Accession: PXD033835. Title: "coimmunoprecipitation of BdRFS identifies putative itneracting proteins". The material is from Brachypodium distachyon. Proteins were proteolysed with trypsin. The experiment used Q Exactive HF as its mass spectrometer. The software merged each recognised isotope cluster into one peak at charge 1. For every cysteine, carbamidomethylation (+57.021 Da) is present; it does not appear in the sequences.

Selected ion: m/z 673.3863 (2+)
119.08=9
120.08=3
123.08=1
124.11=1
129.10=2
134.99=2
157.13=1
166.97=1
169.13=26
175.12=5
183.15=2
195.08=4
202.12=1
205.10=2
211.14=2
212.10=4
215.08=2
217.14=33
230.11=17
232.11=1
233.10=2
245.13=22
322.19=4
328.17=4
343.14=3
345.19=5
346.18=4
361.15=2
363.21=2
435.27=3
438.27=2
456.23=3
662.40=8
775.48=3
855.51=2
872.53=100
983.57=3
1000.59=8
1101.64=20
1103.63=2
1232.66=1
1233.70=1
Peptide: IMTQPINLIFR
Probability: 99%
Alternatives: n/a
Modifications: none
Monoisotopic mass: 1344.7588 Da
Error: -0.5 ppm
Bonds covered: 8 of 10
Order not fixed by the main ion series: I1-M2, N7-L8
Annotation: 120.08 imm(F), 175.12 y1, 183.15 internal PI-CO, 202.12 internal TQ-CO, 205.10 internal MT-CO, 211.14 internal PI, 212.10 internal TQ-H2O, 215.08 internal MT-H2O, 217.14 a2, 230.11 internal TQ, 233.10 internal MT, 245.13 b2, 322.19 y2, 328.17 b3-H2O, 343.14 internal MTQ-H2O, 346.18 b3, 361.15 internal MTQ, 435.27 y3, 438.27 internal PINL, 456.23 b4-H2O, 662.40 y5, 775.48 y6, 855.51 y7-NH3, 872.53 y7, 983.57 y8-NH3, 1000.59 y8, 1101.64 y9